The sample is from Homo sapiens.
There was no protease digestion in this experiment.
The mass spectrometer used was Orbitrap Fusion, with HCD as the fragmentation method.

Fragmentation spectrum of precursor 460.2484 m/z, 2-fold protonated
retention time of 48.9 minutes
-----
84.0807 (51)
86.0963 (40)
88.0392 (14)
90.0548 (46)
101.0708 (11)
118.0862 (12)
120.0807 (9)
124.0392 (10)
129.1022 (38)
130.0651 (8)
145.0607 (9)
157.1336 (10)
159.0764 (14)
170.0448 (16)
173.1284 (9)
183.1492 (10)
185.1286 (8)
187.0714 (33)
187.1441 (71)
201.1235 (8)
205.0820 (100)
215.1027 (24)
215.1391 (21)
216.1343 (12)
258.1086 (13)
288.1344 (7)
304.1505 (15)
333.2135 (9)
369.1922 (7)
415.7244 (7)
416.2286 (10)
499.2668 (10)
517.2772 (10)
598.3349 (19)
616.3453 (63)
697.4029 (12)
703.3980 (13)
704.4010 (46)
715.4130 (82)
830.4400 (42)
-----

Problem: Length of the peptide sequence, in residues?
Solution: A total of 8 residues.

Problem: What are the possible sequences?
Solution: KTWTVVDA [near certain, 99%]

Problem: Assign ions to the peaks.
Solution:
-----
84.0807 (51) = K-NH3 immonium
86.0963 (40) = ?
88.0392 (14) = D immonium
90.0548 (46) = y1
101.0708 (11) = ?
118.0862 (12) = ?
120.0807 (9) = ?
124.0392 (10) = ?
129.1022 (38) = ?
130.0651 (8) = ?
145.0607 (9) = ?
157.1336 (10) = ?
159.0764 (14) = ?
170.0448 (16) = ?
173.1284 (9) = int(TV-CO)
183.1492 (10) = ?
185.1286 (8) = ?
187.0714 (33) = y2-H2O
187.1441 (71) = ?
201.1235 (8) = int(TV)
205.0820 (100) = y2
215.1027 (24) = int(VD)
215.1391 (21) = ?
216.1343 (12) = ?
258.1086 (13) = ?
288.1344 (7) = int(TW)
304.1505 (15) = y3
333.2135 (9) = ?
369.1922 (7) = ?
415.7244 (7) = b7 2+
416.2286 (10) = b3
499.2668 (10) = b4-H2O
517.2772 (10) = b4
598.3349 (19) = b5-H2O
616.3453 (63) = b5
697.4029 (12) = b6-H2O
703.3980 (13) = ?
704.4010 (46) = ?
715.4130 (82) = b6
830.4400 (42) = b7
-----

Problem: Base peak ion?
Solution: The ion observed at m/z 205.0820 is y2. It represents the last 2 residues (DA), charge 1+.